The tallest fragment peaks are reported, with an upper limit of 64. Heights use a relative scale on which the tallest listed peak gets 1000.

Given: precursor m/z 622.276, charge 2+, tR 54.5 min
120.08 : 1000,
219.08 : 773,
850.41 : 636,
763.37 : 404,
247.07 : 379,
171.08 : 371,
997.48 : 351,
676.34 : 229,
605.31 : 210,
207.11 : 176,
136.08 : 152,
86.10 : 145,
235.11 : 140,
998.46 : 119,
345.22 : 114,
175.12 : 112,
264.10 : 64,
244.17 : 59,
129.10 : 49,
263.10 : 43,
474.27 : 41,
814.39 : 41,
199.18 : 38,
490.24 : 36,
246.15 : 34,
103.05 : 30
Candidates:
1) DMFSSAMEVAR [99%]
Modifications: none | Calculated monoisotopic mass: 1242.5373 Da | Matched intensity: 81% | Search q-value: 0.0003 | Taxon: Saccharomyces cerevisiae | Order not fixed by the main ion series: D1-M2
What each peak is: 175.12 = y1+; 246.15 = y2+; 345.22 = y3+; 474.27 = y4+; 605.31 = y5+; 676.34 = y6+; 763.37 = y7+; 850.41 = y8+; 997.48 = y9+; 247.07 = b2+; 490.24 = y9-H2O++; 219.08 = a2+; 207.11 = int(FS-CO); 235.11 = int(FS); 120.08 = imm. F

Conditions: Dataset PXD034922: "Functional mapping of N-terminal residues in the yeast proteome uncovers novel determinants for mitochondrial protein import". Derived from Saccharomyces cerevisiae. The study tests whether N-terminal acetyltransferases NatA, NatB and NatC bind translating ribosomes that make specific sets of proteins, especially mitochondrial precursors for NatC. Protein A-tagged catalytic subunits (Ard1p, Nat3p, Mak3p) were immunoprecipitated by selective translating ribosome affinity purification, with an untagged strain as control. Co-purified proteins were identified by label-free LC-MS/MS in two independent experiments. Sample conditions: strain: BY4741; material: cells; genotype: MAK3-protein A tagged; treatment: bait Mak3p (NatC); extract: IgG affinity purification of translating ribosomes (sel-TRAP). The protein sample was treated with trypsin for digestion. Spectra from Q Exactive, fragmentation method HCD.